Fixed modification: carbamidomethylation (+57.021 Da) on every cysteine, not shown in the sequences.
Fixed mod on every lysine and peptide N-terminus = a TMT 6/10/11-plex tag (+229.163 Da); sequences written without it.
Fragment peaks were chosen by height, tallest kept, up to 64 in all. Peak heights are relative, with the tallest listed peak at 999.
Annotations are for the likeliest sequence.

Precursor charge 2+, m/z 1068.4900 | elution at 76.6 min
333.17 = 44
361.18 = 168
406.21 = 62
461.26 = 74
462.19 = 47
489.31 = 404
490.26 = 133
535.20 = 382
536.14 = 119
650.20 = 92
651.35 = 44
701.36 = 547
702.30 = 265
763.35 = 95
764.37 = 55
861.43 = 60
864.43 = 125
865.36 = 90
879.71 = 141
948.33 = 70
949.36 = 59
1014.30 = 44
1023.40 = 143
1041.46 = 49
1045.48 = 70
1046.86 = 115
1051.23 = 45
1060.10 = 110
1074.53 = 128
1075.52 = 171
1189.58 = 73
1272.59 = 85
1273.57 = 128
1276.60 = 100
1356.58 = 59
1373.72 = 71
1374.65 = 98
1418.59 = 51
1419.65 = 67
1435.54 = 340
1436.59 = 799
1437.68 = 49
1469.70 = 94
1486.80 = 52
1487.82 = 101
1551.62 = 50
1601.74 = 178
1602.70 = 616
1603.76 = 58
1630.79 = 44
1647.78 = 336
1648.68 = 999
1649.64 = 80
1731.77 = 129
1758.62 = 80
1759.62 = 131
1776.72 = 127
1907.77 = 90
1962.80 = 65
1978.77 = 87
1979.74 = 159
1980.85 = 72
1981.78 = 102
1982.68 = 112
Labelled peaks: y3 +CAR 406.21; y4 +E 535.20; y5 +D 650.20; y6 +L 763.35; y7 +T 864.43; y9 +PL 1074.53; y12 +CSN 1435.54; y14 +PD 1647.78; b1 +M 361.18; b2 +Q 489.31; b4 +PD 701.36; b5 +C 861.43; b6 +S 948.33; b9 +NPL 1272.59; b10 +T 1373.72; b11 +L 1486.80; b12 +D 1601.74; y12-NH3 1418.59; y14-NH3 1630.79; b7-NH3 1045.48; b10-NH3 1356.58; b11-NH3 1469.70; a1 333.17; a2 461.26; b2+i 490.26; y4+i 536.14; y5+i 651.35; b4+i 702.30; y6+i 764.37
Hits: {"MQPDCSNPLTLDECAR": "99%"}
Modifications: only the fixed ones; Monoisotopic mass: 2134.9649 Da; Error: +0.3 ppm; Matched intensity: 44%; Bond coverage: 11 of 15; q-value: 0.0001; Protein: Tuftelin-interacting protein 11 (TFIP11, Q9UBB9); Organism: Homo sapiens; Observed mass: 2134.965 Da

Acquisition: Species sampled: Homo sapiens. Experimental condition: run type: fraction series; strain: Jurkat; material: cells; health: T-cell acute lymphoblastic leukemia cell line; time: 4 hours; tmt channels: vehicle (DMSO) x3, ALV1 1 µM, ALV2 1 µM; fraction: 3. The peptides come from proteins digested with trypsin. Acquisition: CID on Orbitrap Fusion Lumos. Low-resolution MS/MS; allow 0.5 m/z on fragment masses.